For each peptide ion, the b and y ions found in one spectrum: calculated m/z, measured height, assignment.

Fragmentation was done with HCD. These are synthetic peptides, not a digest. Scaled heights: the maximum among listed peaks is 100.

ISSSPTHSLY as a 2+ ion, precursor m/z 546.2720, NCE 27
<pre>
• 182.08 = 52 y1
• 201.12 = 100 b2
• 288.16 = 2 b3
• 295.17 = 5 y2
• 359.18 = 23 y6²⁺
• 375.19 = 4 b4
• 382.20 = 1 y3
• 399.19 = 8 b8²⁺
• 402.70 = 4 y7²⁺
• 446.21 = 6 y8²⁺
• 455.74 = 4 b9²⁺
• 489.73 = 4 y9²⁺
• 519.26 = 19 y4
• 620.30 = 5 y5
• 710.35 = 21 b7
• 717.36 = 67 y6
• 797.38 = 21 b8
• 804.39 = 25 y7
• 891.42 = 89 y8
• 910.46 = 18 b9
• 978.45 = 99 y9
</pre>

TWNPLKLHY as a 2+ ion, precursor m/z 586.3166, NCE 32
<pre>
• 182.08 = 9 y1
• 288.13 = 100 b2
• 319.14 = 50 y2
• 385.73 = 16 y6²⁺
• 402.18 = 10 b3
• 432.22 = 19 y3
• 442.75 = 14 y7²⁺
• 495.78 = 2 b8²⁺
• 499.23 = 1 b4
• 535.79 = 4 y8²⁺
• 560.32 = 20 y4
• 673.40 = 9 y5
• 770.46 = 98 y6
• 853.49 = 5 b7
• 884.50 = 57 y7
• 990.55 = 2 b8
• 1070.58 = 1 y8
</pre>

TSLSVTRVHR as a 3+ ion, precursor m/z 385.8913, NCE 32
<pre>
• 175.12 = 54 y1
• 189.09 = 17 b2
• 312.18 = 3 y2
• 334.70 = 3 y5²⁺
• 384.24 = 11 y6²⁺
• 411.25 = 7 y3
• 427.75 = 90 y7²⁺
• 484.29 = 100 y8²⁺
• 527.81 = 90 y9²⁺
• 854.50 = 2 y7
</pre>

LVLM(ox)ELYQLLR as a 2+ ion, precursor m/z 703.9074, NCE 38
<pre>
• 175.12 = 75 y1
• 213.16 = 100 b2
• 288.20 = 24 y2
• 326.24 = 10 b3
• 401.29 = 18 y3
• 473.28 = 4 b4
• 529.35 = 19 y4
• 602.32 = 3 b5
• 692.41 = 43 y5
• 805.49 = 33 y6
• 934.54 = 49 y7
</pre>

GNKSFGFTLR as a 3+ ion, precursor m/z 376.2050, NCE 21
<pre>
• 172.07 = 4 b2
• 175.12 = 8 y1
• 195.13 = 11 y3²⁺
• 267.64 = 1 b5²⁺
• 268.66 = 13 y4²⁺
• 288.20 = 27 y2
• 296.15 = 1 b6²⁺
• 300.17 = 2 b3
• 387.20 = 4 b4
• 389.25 = 100 y3
• 478.27 = 21 y8²⁺
• 534.27 = 6 b5
• 535.29 = 4 y9²⁺
• 536.32 = 24 y4
• 591.29 = 19 b6
• 593.34 = 23 y5
• 738.36 = 4 b7
• 740.41 = 3 y6
• 827.44 = 3 y7
</pre>

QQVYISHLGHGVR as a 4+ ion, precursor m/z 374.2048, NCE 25
<pre>
• 175.12 = 5 y1
• 234.64 = 6 y4²⁺
• 257.12 = 3 b2
• 259.15 = 5 y7³⁺
• 263.15 = 7 y5²⁺
• 274.19 = 1 y2
• 288.16 = 17 y8³⁺
• 319.69 = 9 y6²⁺
• 325.85 = 20 y9³⁺
• 331.21 = 18 y3
• 356.19 = 2 b3
• 380.21 = 28 y10³⁺
• 388.22 = 36 y7²⁺
• 413.23 = 7 y11³⁺
• 431.74 = 100 y8²⁺
• 468.27 = 5 y4
• 488.28 = 43 y9²⁺
• 519.26 = 4 b4
• 525.29 = 32 y5
• 569.81 = 25 y10²⁺
• 619.34 = 1 y11²⁺
• 638.37 = 26 y6
• 775.43 = 2 y7
• 862.46 = 5 y8
</pre>

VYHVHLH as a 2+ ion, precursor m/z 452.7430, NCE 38
<pre>
• 156.08 = 100 y1
• 269.16 = 35 y2
• 321.68 = 22 y5²⁺
• 400.20 = 40 b3
• 406.22 = 21 y3
• 499.27 = 7 b4
• 505.29 = 16 y4
• 642.35 = 8 y5
</pre>

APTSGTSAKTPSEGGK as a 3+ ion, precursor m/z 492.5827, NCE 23
<pre>
• 169.10 = 20 b2
• 261.16 = 2 y3
• 270.14 = 4 b3
• 287.65 = 4 y6²⁺
• 338.17 = 6 y7²⁺
• 451.73 = 4 b10²⁺
• 481.25 = 2 y10²⁺
• 531.77 = 2 y11²⁺
• 560.29 = 14 y12²⁺
• 574.28 = 10 y6
• 603.80 = 29 y13²⁺
• 654.33 = 100 y14²⁺
• 675.33 = 4 y7
• 702.85 = 18 y15²⁺
</pre>

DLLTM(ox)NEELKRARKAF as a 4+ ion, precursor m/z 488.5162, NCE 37
<pre>
• 166.09 = 12 y1
• 183.11 = 14 y3²⁺
• 229.12 = 32 b2
• 342.20 = 2 b3
• 365.22 = 3 y3
• 438.78 = 3 y7²⁺
• 443.25 = 2 b4
• 495.32 = 15 y8²⁺
• 503.60 = 8 y12³⁺
• 537.29 = 18 y13³⁺
• 559.84 = 21 y9²⁺
• 572.31 = 1 b14³⁺
• 574.98 = 3 y14³⁺
• 592.36 = 3 y5
• 624.36 = 21 y10²⁺
• 681.39 = 100 y11²⁺
• 754.90 = 43 y12²⁺
• 805.43 = 28 y13²⁺
</pre>

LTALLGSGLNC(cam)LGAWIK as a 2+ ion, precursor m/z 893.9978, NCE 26
<pre>
• 147.11 = 7 y1
• 215.14 = 4 b2
• 260.20 = 11 y2
• 286.18 = 23 b3
• 399.26 = 54 b4
• 446.28 = 14 y3
• 512.34 = 22 b5
• 517.31 = 6 y4
• 569.37 = 6 b6
• 574.33 = 17 y5
• 656.40 = 5 b7
• 687.42 = 4 y6
• 694.87 = 12 y13²⁺
• 713.42 = 6 b8
• 751.41 = 12 y14²⁺
• 786.93 = 7 y15²⁺
• 826.50 = 5 b9
• 837.46 = 1 y16²⁺
• 847.45 = 8 y7
• 940.55 = 2 b10
• 961.49 = 22 y8
• 1074.58 = 10 y9
• 1100.58 = 2 b11
• 1131.60 = 29 y10
• 1213.66 = 3 b12
• 1218.63 = 24 y11
• 1275.65 = 100 y12
• 1341.72 = 4 b14
• 1388.74 = 30 y13
• 1501.82 = 2 y14
• 1527.80 = 2 b15
• 1572.86 = 2 y15
</pre>